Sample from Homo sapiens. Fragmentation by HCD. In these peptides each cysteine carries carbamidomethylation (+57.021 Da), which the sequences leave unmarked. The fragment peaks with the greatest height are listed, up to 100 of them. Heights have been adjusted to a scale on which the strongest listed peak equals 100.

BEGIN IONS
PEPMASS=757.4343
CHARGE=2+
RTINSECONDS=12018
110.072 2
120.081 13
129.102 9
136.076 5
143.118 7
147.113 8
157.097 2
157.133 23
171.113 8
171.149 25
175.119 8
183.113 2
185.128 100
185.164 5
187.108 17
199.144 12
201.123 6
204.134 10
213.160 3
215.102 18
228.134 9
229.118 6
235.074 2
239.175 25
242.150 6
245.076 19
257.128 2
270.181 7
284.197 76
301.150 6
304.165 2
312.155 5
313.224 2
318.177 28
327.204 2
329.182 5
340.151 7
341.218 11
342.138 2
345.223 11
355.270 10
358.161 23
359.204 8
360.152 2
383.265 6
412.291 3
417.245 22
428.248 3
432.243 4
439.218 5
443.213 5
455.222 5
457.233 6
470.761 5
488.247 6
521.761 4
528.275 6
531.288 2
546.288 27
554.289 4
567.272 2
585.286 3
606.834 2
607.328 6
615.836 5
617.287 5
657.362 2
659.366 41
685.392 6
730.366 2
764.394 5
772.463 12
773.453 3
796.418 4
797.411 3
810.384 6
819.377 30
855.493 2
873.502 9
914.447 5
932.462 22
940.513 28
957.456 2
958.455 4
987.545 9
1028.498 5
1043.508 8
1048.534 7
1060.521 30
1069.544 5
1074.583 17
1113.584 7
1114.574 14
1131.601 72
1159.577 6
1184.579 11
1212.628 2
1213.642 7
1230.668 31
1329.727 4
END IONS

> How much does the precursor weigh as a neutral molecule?
In daltons, 1512.854, from (m/z − 1.00728) × 2.

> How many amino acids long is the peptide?
Residue count: 15.

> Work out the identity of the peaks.
129.102: y1-H2O; 143.118: int. AV-CO; 147.113: y1; 157.097: int. VG; 157.133: a2; 171.113: int. AV; 171.149: int. VV-CO; 185.128: b2; 187.108: y2-NH3; 199.144: int. VV; 201.123: int. EV-CO; 204.134: y2; 229.118: int. EV; 270.181: int. AVV; 284.197: b3; 301.150: y3-NH3; 318.177: y3; 327.204: int. AVVG; 329.182: int. NTI; 355.270: a4; 360.152: int. GSNT; 383.265: b4; 417.245: y4; 428.248: y8-H2O^2; 528.275: y5-H2O; 546.288: y5; 606.834: y12-H2O^2; 607.328: y12-NH3^2; 615.836: y12^2; 659.366: y6; 772.463: y7; 855.493: b9; 873.502: y8; 987.545: y9; 1074.583: y10; 1113.584: y11-H2O; 1114.574: y11-NH3; 1131.601: y11; 1213.642: y12-NH3; 1230.668: y12; 1329.727: y13

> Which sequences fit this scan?
- LAVVGSNTIIEVNGK, 99%

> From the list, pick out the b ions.
b2, b3, b4 and b9.